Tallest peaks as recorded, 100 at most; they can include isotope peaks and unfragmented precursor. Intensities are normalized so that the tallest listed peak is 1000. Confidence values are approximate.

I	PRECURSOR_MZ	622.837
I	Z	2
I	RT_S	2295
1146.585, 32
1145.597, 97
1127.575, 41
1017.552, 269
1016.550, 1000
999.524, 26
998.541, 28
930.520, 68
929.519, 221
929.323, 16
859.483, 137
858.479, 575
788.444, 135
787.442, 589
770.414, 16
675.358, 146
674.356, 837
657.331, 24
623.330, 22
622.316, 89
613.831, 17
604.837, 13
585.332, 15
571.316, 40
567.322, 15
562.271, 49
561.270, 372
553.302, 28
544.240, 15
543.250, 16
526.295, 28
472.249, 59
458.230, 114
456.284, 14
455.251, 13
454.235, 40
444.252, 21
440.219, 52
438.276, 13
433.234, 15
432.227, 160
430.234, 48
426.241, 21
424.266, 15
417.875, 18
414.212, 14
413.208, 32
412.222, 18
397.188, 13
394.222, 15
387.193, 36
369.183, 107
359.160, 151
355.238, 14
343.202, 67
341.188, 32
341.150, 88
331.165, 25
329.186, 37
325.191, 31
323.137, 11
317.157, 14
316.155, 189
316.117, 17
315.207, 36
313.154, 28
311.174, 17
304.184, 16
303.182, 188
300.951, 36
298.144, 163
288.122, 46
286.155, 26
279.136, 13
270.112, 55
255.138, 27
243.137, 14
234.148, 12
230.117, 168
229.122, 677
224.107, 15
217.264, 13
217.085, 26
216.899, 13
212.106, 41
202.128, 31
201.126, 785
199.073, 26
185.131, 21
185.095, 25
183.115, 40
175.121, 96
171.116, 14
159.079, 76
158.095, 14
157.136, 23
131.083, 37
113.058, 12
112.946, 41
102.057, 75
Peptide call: VESAAILEEQR
Certainty: confident
Other possibilities: none found
Molecular formula: C52H89N15O20
Bond coverage: 10 of 10
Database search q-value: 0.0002
Taxon: Brochothrix thermosphacta
Order taken from the database: none
Fragment annotation: 102.057 [imm(E)]; 131.083 [internal SA-CO]; 157.136 [internal AI-CO]; 158.095 [y1-NH3]; 159.079 [internal SA]; 175.121 [y1]; 185.131 [internal AI]; 199.073 [internal ES-H2O]; 201.126 [a2]; 202.128 [a2 iso1]; 212.106 [internal SAA-H2O]; 217.085 [internal ES]; 229.122 [b2]; 230.117 [internal SAA]; 243.137 [internal LE]; 270.112 [internal ESA-H2O]; 286.155 [y2-NH3]; 288.122 [internal ESA]; 298.144 [b3-H2O]; 303.182 [y2]; 304.184 [y2 iso1]; 316.155 [b3]; 317.157 [b3 iso1]; 343.202 [internal SAAI]; 359.160 [internal ESAA]; 369.183 [b4-H2O]; 387.193 [b4]; 394.222 [y6^2]; 430.234 [a5]; 432.227 [y3]; 433.234 [y3 iso1]; 440.219 [b5-H2O]; 458.230 [b5]; 544.240 [y4-NH3]; 553.302 [b6-H2O]; 561.270 [y4]; 562.271 [y4 iso1]; 571.316 [b6]; 613.831 [prec-H2O^2]; 657.331 [y5-NH3]; 674.356 [y5]; 675.358 [y5 iso1]; 770.414 [y6-NH3]; 787.442 [y6]; 788.444 [y6 iso1]; 858.479 [y7]; 859.483 [y7 iso1]; 929.519 [y8]; 930.520 [y8 iso1]; 998.541 [y9-H2O]; 999.524 [y9-NH3]; 1016.550 [y9]; 1017.552 [y9 iso1]; 1127.575 [y10-H2O]; 1145.597 [y10]

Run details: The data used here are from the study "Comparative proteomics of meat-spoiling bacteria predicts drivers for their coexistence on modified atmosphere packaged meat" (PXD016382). Protease used: trypsin. The mass spectrometer used was Q Exactive HF-X, with HCD as the fragmentation method.